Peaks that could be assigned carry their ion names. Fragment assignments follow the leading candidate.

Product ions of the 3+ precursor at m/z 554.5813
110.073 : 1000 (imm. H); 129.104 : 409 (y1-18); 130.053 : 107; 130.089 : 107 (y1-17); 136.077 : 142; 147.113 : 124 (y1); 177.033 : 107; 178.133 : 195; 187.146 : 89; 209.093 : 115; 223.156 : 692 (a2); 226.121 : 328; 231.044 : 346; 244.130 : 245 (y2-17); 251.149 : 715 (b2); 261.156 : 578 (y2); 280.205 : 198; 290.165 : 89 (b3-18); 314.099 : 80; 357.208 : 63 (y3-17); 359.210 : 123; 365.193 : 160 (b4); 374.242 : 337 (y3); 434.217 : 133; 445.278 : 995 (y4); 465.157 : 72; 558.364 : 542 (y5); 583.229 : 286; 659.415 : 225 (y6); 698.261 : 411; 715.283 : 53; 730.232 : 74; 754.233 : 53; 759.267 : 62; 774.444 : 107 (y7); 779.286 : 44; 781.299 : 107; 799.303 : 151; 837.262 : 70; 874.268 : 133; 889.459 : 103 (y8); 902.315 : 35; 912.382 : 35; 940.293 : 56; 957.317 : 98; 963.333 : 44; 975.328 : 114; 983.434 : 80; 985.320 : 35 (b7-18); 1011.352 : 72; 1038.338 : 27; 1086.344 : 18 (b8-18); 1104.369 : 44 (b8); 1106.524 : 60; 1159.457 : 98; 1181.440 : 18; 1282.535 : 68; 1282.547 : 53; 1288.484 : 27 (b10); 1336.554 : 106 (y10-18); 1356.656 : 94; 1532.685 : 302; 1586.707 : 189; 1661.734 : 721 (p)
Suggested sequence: HIGGC[Glutathione]DDTLALNK (likely) or HIGGC[Glutathione]DDTIALNK (long shot)

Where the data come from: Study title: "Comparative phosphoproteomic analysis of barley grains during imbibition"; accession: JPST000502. Embryos from imbibed half-grains were extracted in 8 M urea, digested with Lys-C and trypsin, and SDB-XC desalted. Phosphopeptides were enriched by HAMMOC titania tips and analysed by LC-MS/MS on a TripleTOF 5600. Digestion enzyme: trypsin. The experiment used TripleTOF 5600 as its mass spectrometer.